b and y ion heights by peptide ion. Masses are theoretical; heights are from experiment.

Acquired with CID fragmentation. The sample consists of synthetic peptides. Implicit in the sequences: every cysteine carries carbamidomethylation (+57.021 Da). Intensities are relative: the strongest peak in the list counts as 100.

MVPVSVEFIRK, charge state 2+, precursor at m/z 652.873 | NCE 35
231.116 ... 1 (b2)
303.214 ... 1 (y2)
328.169 ... 1 (b3)
346.708 ... 1 (y5++)
396.242 ... 1 (y6++)
416.298 ... 1 (y3)
427.237 ... 1 (b4)
439.758 ... 2 (y7++)
489.293 ... 1 (y8++)
514.269 ... 1 (b5)
537.819 ... 100 (y9++)
563.366 ... 2 (y4)
579.821 ... 1 (b10++)
587.353 ... 2 (y10++)
613.338 ... 1 (b6)
692.409 ... 3 (y5)
742.380 ... 1 (b7)
791.477 ... 2 (y6)
878.509 ... 6 (y7)
889.449 ... 1 (b8)
977.578 ... 1 (y8)
1002.533 ... 1 (b9)
1074.631 ... 9 (y9)
1158.634 ... 1 (b10)
1173.699 ... 1 (y10)

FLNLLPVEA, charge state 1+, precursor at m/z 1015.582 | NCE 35
318.166 ... 1 (y3)
375.203 ... 10 (b3)
415.219 ... 82 (y4)
488.287 ... 29 (b4)
528.303 ... 14 (y5)
601.371 ... 100 (b5)
641.387 ... 3 (y6)
698.424 ... 4 (b6)
755.430 ... 3 (y7)
797.492 ... 25 (b7)
868.514 ... 1 (y8)
926.535 ... 41 (b8)

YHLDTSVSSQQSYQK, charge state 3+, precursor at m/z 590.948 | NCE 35
263.137 ... 1 (y4++)
265.124 ... 1 (b4++)
275.171 ... 6 (y2)
301.130 ... 2 (b2)
315.648 ... 1 (b5++)
327.166 ... 4 (y5++)
359.164 ... 5 (b6++)
391.196 ... 5 (y6++)
408.698 ... 8 (b7++)
414.214 ... 1 (b3)
434.712 ... 13 (y7++)
438.235 ... 19 (y3)
452.214 ... 14 (b8++)
478.228 ... 38 (y8++)
495.730 ... 5 (b9++)
525.267 ... 43 (y4)
527.762 ... 24 (y9++)
529.241 ... 3 (b4)
559.759 ... 21 (b10++)
571.278 ... 3 (y10++)
621.802 ... 1 (y11++)
623.789 ... 44 (b11++)
630.288 ... 7 (b5)
653.325 ... 28 (y5)
667.305 ... 24 (b12++)
679.315 ... 1 (y12++)
717.320 ... 9 (b6)
748.836 ... 18 (b13++)
781.384 ... 100 (y6)
804.387 ... 24 (y14++)
812.866 ... 67 (b14++)
816.389 ... 31 (b7)
868.416 ... 13 (y7)
903.421 ... 11 (b8)
955.448 ... 16 (y8)
990.453 ... 2 (b9)
1054.516 ... 1 (y9)
1118.511 ... 2 (b10)
1333.602 ... 1 (b12)
1496.665 ... 1 (b13)

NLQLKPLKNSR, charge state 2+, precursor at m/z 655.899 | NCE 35
228.134 ... 4 (b2)
262.151 ... 1 (y2)
299.190 ... 1 (b5++)
309.190 ... 1 (y5++)
356.193 ... 26 (b3)
376.194 ... 3 (y3)
404.258 ... 1 (b7++)
421.764 ... 3 (y7++)
468.305 ... 1 (b8++)
469.277 ... 13 (b4)
478.306 ... 2 (y8++)
504.289 ... 4 (y4)
525.327 ... 2 (b9++)
542.335 ... 8 (y9++)
597.372 ... 1 (b5)
598.877 ... 7 (y10++)
617.373 ... 3 (y5)
694.425 ... 1 (b6)
714.426 ... 100 (y6)
807.509 ... 1 (b7)
842.521 ... 33 (y7)
935.604 ... 1 (b8)
955.605 ... 23 (y8)
1049.647 ... 1 (b9)
1083.663 ... 7 (y9)
1136.679 ... 1 (b10)
1196.747 ... 1 (y10)

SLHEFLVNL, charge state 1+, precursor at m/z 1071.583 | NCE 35
338.182 ... 1 (b3)
458.297 ... 1 (y4)
467.225 ... 8 (b4)
605.366 ... 1 (y5)
614.293 ... 20 (b5)
727.377 ... 50 (b6)
734.408 ... 1 (y6)
826.446 ... 100 (b7)
871.467 ... 14 (y7)
940.489 ... 42 (b8)
984.551 ... 1 (y8)

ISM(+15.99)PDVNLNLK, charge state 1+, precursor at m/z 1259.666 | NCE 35
374.240 ... 3 (y3)
445.212 ... 1 (b4)
487.324 ... 16 (y4)
560.238 ... 2 (b5)
601.367 ... 43 (y5)
659.307 ... 6 (b6)
700.435 ... 98 (y6)
773.350 ... 12 (b7)
815.462 ... 5 (y7)
886.434 ... 17 (b8)
912.515 ... 100 (y8)
1000.477 ... 15 (b9)
1059.550 ... 18 (y9)
1113.561 ... 36 (b10)
1146.582 ... 4 (y10)

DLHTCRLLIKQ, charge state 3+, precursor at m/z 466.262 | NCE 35
138.089 ... 2 (y2++)
147.076 ... 10 (y1)
194.631 ... 1 (y3++)
229.118 ... 11 (b2)
234.116 ... 2 (b4++)
251.173 ... 6 (y4++)
275.171 ... 8 (y2)
314.131 ... 1 (b5++)
366.177 ... 33 (b3)
388.255 ... 8 (y3)
392.182 ... 14 (b6++)
448.724 ... 48 (b7++)
465.781 ... 1 (y7++)
467.225 ... 1 (b4)
501.340 ... 7 (y4)
505.266 ... 44 (b8++)
516.305 ... 86 (y8++)
561.808 ... 80 (b9++)
584.835 ... 100 (y9++)
614.424 ... 6 (y5)
625.856 ... 62 (b10++)
627.255 ... 21 (b5)
641.377 ... 2 (y10++)
770.525 ... 1 (y6)
783.357 ... 1 (b6)
896.441 ... 3 (b7)
930.555 ... 1 (y7)
1009.525 ... 7 (b8)
1031.603 ... 1 (y8)
1122.609 ... 8 (b9)